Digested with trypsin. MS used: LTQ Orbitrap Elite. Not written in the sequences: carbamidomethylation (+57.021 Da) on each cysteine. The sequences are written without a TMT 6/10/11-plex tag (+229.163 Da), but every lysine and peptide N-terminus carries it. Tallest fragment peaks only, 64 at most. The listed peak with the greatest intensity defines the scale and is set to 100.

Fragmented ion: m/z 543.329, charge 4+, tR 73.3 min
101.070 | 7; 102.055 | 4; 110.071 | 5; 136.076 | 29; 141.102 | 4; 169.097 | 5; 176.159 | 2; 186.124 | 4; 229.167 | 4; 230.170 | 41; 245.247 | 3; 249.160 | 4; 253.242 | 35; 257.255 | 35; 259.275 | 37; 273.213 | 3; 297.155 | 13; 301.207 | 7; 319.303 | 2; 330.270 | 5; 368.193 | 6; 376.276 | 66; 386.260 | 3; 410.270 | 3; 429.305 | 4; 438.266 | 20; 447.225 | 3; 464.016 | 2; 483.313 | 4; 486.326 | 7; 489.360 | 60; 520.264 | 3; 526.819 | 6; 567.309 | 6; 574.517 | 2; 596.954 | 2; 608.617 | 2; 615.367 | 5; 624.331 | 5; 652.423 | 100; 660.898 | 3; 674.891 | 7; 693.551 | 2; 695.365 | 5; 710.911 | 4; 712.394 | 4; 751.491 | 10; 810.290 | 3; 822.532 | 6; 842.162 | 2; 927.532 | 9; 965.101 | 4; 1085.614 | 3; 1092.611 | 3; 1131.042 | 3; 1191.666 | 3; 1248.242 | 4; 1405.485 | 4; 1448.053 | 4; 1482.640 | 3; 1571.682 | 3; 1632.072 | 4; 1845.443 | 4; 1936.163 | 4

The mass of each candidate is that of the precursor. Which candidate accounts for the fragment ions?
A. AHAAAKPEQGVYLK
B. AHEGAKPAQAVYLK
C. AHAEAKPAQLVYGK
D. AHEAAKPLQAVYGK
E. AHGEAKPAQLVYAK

B - AHEGAKPAQAVYLK. Counting the matched b and y ions gives 6 for A, 12 for B, 3 for C, 4 for D and 8 for E.

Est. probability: 99%
Fragment ions:
376.28	y1
489.36	y2
652.42	y3
751.49	y4
822.53	y5
301.21	b1
438.27	b2
567.31	b3
624.33	b4
695.37	b5
526.82	b6++
674.89	b9++
273.21	a1
410.27	a2
141.10	PA-CO internal
169.10	PA internal
297.16	PAQ internal
368.19	PAQA internal
429.31	AK internal
486.33	GAK internal
615.37	EGAK internal
101.07	Q immonium
102.06	E immonium
110.07	H immonium
136.08	Y immonium
230.17	whole tag